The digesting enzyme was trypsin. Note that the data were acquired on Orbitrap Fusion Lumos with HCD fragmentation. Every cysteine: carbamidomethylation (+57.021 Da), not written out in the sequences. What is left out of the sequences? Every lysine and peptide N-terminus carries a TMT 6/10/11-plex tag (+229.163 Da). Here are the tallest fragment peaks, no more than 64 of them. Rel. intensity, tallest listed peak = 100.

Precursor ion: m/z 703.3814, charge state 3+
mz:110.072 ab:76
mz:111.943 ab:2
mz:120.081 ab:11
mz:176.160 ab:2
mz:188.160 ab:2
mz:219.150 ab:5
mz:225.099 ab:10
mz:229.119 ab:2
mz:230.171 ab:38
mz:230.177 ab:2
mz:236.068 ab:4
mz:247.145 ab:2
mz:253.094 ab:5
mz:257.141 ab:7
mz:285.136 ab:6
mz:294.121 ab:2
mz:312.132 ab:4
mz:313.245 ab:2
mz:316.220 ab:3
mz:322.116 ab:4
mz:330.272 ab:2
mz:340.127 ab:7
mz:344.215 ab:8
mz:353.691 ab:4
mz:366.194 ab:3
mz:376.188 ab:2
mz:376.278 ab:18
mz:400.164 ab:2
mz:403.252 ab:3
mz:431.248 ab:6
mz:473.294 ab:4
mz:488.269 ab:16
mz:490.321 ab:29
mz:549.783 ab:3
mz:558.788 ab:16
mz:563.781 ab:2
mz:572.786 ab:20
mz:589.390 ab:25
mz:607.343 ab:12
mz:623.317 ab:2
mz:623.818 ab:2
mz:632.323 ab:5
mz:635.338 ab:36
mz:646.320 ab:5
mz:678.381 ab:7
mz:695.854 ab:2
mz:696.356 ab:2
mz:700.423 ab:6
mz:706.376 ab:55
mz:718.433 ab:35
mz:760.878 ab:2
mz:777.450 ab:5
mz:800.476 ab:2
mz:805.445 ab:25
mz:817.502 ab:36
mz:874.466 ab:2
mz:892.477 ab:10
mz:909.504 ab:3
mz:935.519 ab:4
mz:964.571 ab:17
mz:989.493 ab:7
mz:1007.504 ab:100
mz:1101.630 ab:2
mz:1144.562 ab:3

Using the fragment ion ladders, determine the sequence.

Converting the precursor at m/z 703.3814 (3+) to neutral mass gives 2107.122 Da.

y ladder from the C-terminus, baseline water + proton = 19.018:
y1 376.278: +357.260 = K(+229.16)
y2 490.321: +114.043 = N
y3 589.390: +99.069 = V
y4 718.433: +129.043 = E
y5 817.502: +99.069 = V
y6 964.571: +147.069 = F
y7 1101.630: +137.059 = H
Spacing between the final y ion and MH+: 1006.50 = a gap, not read here

b series, read from the N-terminus, starting from a proton (1.007):
b1 344.215: +343.208 = N with the terminal +229.16
b2 431.248: +87.033 = S
b3 488.269: +57.021 = G
b4 635.338: +147.069 = F
b5 706.376: +71.038 = A
b6 805.445: +99.069 = V
b7 892.477: +87.032 = S
b8 1007.504: +115.027 = D
b9 1144.562: +137.058 = H

The sequence assigned to this spectrum is NSGFAVSDHFVEVNK, and its computed mass is 2107.110 Da.

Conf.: 0.99
Ion assignments:
110.07	imm H
120.08	imm F
219.15	int(FV-CO)
225.10	int(DH-CO)
229.12	int(VE)
230.17	tag ion
247.15	int(FV)
253.09	int(DH)
257.14	int(HF-CO)
285.14	int(HF)
316.22	a1
322.12	int(SDH-H2O)
340.13	int(SDH)
344.22	b1
376.19	int(FVE)
376.28	y1
400.16	int(DHF)
403.25	a2
431.25	b2
473.29	y2-NH3
488.27	b3
490.32	y2
563.78	b9-H2O 2+
572.79	b9 2+
589.39	y3
607.34	a4
635.34	b4
646.32	b10 2+
678.38	a5
695.85	b11 2+
696.36	b11 2+ isotope
700.42	y4-H2O
706.38	b5
718.43	y4
777.45	a6
800.48	y5-NH3
805.45	b6
817.50	y5
874.47	b7-H2O
892.48	b7
964.57	y6
989.49	b8-H2O
1007.50	b8
1101.63	y7
1144.56	b9